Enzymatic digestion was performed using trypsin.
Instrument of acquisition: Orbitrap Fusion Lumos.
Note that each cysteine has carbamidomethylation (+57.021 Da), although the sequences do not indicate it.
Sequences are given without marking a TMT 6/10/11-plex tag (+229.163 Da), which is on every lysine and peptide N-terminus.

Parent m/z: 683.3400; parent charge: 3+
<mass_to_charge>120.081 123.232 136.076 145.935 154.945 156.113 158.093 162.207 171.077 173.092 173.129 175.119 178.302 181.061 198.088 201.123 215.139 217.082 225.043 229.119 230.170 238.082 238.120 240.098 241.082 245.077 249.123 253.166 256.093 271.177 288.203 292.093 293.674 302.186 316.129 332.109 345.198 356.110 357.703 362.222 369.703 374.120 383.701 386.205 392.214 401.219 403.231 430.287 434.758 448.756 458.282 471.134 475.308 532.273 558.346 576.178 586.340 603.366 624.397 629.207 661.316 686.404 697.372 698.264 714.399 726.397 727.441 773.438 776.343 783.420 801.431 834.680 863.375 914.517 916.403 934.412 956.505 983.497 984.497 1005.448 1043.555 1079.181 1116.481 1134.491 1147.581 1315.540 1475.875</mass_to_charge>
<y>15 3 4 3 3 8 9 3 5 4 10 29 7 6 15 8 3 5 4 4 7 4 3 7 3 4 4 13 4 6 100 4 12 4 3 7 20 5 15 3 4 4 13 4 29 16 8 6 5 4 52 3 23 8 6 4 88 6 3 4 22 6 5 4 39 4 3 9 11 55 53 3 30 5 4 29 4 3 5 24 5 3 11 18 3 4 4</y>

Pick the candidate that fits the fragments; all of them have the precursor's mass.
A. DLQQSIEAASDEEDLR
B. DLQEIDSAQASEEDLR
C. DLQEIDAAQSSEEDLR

A

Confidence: very strong, 99%
Peak assignments: y2 = 288.203; b3 = 586.340; b5-H2O = 783.420; b5 = 801.431; b2 = 458.282; b4 = 714.399; y7 = 863.375; y1 = 175.119; y8 = 934.412; y9 = 1005.448; y5 = 661.316; b1 = 345.198; y10 = 1134.491; y6 = 776.343; y10-H2O = 1116.481; internal SI-CO = 173.129; y1-NH3 = 158.093; a5 = 773.438; y3 = 403.231; y4 = 532.273; internal SI = 201.123; tag ion = 230.170; internal SDE = 332.109; a2 = 430.287; a4 = 686.404; a3 = 558.346; y2-NH3 = 271.177; b7 = 1043.555; b4-NH3 = 697.372; b6 = 914.517; internal DE-CO = 217.082; internal DEE-H2O = 356.110; internal DE = 245.077; y8-H2O = 916.403; y3-NH3 = 386.205; internal DEE = 374.120; internal DL = 229.119